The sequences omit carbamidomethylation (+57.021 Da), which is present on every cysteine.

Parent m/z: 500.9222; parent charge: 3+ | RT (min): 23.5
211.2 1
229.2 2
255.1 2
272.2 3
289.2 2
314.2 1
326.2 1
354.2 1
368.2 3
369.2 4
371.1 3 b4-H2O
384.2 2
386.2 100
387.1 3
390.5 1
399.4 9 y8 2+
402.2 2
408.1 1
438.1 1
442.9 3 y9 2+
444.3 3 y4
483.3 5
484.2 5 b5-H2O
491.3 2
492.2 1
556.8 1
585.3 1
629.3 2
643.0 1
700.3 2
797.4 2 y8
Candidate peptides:
* ESDGLDSPAGKPLSK | 99%
Modifications: none | Chemical formula: C63H105N17O25 | Precursor error: -1.3 ppm | Intensity explained: 14% | Bond coverage: 3 of 14 | Protein's organism: Bacillus subtilis | Residues whose order the peaks leave open: E1-D6, P8-K11, P12-K15

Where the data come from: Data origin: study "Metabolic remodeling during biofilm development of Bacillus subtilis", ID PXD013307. Organism of origin: Bacillus subtilis subsp. subtilis NCIB 3610 = ATCC 6051 = DSM 10. Time-resolved study of metabolic remodeling during pellicle biofilm development in Bacillus subtilis, combining metabolomics, transcriptomics and proteomics. Biofilm cells were sampled at time points from 8 to 32 hours of growth; these runs are proteomic analyses of late biofilm time points. Digested with trypsin. Spectra were acquired by HCD fragmentation. MS2 resolution: low (0.5 m/z tolerance).